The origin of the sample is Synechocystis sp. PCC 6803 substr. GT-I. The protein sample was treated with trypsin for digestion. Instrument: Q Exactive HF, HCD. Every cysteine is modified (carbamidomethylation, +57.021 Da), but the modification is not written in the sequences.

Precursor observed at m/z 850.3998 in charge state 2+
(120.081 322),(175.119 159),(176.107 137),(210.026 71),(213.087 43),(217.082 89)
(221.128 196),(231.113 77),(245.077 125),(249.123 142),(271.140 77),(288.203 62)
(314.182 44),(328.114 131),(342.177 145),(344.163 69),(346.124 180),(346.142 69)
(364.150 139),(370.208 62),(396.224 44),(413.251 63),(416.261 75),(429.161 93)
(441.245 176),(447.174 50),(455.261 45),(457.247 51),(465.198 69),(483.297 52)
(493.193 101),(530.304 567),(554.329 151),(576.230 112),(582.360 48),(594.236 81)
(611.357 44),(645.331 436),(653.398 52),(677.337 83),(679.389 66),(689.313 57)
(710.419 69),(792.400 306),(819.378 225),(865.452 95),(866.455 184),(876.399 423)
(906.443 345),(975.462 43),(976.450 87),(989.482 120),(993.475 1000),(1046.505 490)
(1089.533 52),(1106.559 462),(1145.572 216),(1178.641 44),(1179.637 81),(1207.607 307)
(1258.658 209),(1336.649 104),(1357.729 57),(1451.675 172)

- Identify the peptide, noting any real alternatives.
  #1 FTDETLSNFN[Deamidated]NQLR (very likely)

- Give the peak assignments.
  175.119 is y1; 288.203 is y2; 416.261 is y3; 530.304 is y4; 645.331 is y5; 792.400 is y6; 906.443 is y7; 993.475 is y8; 1106.559 is y9; 1207.607 is y10; 1336.649 is y11; 1451.675 is y12; 249.123 is b2; 364.150 is b3; 493.193 is b4; 594.236 is b5; 975.462 is y8-H2O; 976.450 is y8-NH3; 1089.533 is y9-NH3; 231.113 is b2-H2O; 346.142 is b3-H2O; 576.230 is b5-H2O; 689.313 is b6-H2O; 221.128 is a2; 465.198 is a4; 217.082 is int. TD; 245.077 is int. DE; 328.114 is int. TDE-H2O; 346.124 is int. TDE; 447.174 is int. TDET; 120.081 is imm F